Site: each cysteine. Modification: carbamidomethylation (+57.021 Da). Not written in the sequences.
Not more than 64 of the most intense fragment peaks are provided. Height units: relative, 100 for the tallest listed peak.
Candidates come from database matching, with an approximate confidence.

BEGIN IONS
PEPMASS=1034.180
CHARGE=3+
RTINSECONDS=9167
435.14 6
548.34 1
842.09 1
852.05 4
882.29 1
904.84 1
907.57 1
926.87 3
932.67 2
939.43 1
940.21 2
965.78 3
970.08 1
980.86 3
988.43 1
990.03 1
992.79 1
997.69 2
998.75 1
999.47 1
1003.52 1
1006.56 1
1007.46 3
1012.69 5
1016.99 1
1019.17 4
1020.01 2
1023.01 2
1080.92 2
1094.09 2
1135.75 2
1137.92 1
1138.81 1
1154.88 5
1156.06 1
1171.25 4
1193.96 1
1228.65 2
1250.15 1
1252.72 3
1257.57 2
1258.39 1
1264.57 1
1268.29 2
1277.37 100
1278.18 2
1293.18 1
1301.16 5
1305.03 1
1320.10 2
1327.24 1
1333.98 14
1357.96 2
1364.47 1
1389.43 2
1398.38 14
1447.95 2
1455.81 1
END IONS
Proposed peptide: [Carbamyl]-YVELPDAYISVVESLRHAGYAFDTDVK, 35% / none of these, 65%
Assigned peaks:
* 997.69 = y18^2
* 1135.75 = y20^2
* 1171.25 = y21^2
* 1277.37 = y23^2
* 852.05 = y23^3
* 1333.98 = y24^2
* 1398.38 = y25^2
* 932.67 = y25^3
* 1447.95 = y26^2
* 965.78 = y26^3
* 435.14 = b3
* 1268.29 = y23-H2O^2
* 1389.43 = y25-H2O^2

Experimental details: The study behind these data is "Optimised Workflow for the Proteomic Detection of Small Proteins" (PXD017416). The sample was taken from Bacillus subtilis subsp. subtilis str. 168. Sample conditions: strain: 168 trp+; material: cells; extract: Lys-C digest; method: LTQ Orbitrap Elite, CID. Method used for fragmentation: CID. Fragment m/z values are accurate only to about 0.5.